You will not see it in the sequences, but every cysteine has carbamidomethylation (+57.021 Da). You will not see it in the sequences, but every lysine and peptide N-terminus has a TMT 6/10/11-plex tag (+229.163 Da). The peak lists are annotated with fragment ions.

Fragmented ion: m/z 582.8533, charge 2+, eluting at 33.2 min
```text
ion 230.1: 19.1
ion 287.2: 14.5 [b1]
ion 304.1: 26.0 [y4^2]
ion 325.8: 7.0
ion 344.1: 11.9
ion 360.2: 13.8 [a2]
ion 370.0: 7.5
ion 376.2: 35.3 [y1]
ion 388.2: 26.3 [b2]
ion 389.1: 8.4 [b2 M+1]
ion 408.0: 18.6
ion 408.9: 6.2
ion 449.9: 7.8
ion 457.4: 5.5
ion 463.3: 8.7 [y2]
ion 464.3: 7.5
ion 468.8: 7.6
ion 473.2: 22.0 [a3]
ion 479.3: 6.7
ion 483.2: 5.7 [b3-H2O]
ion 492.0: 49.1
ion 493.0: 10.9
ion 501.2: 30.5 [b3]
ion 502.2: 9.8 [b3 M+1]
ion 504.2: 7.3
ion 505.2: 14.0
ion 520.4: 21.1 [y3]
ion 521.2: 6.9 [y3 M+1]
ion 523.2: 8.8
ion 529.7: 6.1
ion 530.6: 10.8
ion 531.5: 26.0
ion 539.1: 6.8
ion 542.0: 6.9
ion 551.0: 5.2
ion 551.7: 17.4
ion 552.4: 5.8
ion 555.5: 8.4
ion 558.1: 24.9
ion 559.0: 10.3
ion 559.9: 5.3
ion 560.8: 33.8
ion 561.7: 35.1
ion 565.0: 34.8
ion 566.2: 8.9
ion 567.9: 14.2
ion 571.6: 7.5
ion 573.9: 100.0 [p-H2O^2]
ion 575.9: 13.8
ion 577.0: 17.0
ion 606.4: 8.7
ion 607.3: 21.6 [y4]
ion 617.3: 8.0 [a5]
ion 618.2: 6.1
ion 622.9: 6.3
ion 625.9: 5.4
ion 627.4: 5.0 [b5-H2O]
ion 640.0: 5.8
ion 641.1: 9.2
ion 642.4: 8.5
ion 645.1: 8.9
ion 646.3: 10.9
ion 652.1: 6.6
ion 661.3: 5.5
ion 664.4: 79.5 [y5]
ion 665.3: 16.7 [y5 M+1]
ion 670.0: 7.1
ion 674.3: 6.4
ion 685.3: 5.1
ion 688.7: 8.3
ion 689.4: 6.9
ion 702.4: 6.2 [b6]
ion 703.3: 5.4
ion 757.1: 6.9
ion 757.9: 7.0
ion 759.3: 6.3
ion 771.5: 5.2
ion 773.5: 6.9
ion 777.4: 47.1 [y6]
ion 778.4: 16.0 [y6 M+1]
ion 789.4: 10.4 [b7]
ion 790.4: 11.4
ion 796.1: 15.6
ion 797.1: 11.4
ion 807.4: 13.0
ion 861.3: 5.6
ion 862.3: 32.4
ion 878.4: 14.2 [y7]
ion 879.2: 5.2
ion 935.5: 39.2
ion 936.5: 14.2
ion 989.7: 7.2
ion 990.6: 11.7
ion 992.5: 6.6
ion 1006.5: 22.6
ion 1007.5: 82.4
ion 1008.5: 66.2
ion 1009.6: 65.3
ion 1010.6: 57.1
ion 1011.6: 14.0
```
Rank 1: GTLGSGSK
Confidence: firm
Modifications: only the fixed ones | Chemical formula: C44[13C]8H91N11[15N]2O16 | Calculated monoisotopic mass: 1163.6916 Da | Precursor mass error: +0.4 ppm | Matched intensity: 33% | Backbone bonds with an ion: 7 of 7 | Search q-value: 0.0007 | Source protein: DNA-directed RNA polymerase III subunit RPC1 (POLR3A, O14802) | Location: 653-660 | Precursor neutral mass: 1163.692 Da | Stretches of unproven order: none

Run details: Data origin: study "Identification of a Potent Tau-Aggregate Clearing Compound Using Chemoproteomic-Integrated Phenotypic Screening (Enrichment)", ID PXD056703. Organism: Homo sapiens. Sample conditions: strain: SH-SY5Y; material: cell lysate; extract: streptavidin enrichment of probe-labelled proteins. Digest: trypsin. MS instrument: Orbitrap Fusion Lumos | fragmentation: CID. Fragments were measured at unit resolution, so match them within 0.5 m/z.